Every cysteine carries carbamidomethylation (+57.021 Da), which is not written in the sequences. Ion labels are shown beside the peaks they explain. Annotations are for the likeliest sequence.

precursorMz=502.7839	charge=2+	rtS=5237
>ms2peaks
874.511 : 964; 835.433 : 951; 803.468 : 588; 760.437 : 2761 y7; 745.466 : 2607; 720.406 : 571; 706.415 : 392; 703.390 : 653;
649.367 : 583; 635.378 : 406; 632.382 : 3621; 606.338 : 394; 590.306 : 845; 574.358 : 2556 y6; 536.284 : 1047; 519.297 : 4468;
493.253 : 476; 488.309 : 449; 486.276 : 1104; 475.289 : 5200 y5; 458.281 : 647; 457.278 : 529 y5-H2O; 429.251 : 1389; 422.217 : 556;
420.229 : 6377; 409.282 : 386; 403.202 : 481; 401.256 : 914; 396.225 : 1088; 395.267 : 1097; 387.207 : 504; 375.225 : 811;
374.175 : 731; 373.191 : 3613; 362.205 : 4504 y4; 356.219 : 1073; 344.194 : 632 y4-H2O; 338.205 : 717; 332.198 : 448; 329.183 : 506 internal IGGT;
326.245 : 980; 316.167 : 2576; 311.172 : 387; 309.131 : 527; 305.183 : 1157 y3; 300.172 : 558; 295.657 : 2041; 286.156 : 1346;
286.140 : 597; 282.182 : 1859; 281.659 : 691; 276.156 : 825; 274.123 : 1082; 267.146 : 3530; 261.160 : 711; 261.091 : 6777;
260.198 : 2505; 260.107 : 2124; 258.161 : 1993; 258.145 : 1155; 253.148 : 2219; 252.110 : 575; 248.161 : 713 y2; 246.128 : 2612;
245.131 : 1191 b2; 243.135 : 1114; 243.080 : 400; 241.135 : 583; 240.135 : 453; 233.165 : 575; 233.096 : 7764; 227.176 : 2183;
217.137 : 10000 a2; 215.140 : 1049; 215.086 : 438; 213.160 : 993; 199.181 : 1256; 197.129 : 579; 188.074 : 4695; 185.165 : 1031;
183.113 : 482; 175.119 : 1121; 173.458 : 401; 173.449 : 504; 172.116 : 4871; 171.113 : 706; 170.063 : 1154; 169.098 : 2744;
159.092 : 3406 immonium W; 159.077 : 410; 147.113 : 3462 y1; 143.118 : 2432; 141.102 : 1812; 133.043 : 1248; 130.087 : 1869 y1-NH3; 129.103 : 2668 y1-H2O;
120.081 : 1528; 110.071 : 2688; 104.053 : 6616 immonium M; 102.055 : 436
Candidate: MIWVIGGTK (0.99)
Chemical formula: C47H77N11O11S
Precursor error: +0.8 ppm
Intensity explained: 28%
Bond coverage: 7 of 8
Protein's organism: Fusobacterium nucleatum
Precursor neutral mass: 1003.553 Da
Residues the ladder does not order: M1-I2

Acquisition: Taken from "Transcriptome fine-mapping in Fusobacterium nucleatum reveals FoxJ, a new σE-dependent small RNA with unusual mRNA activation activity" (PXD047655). The biological source of the sample is Fusobacterium nucleatum subsp. nucleatum ATCC 23726. The sample: strain: ATCC 23726; material: cells; genome: NZ_CP028109.1. The digesting enzyme was trypsin. Spectra were acquired by HCD fragmentation; the instrument was Orbitrap Fusion.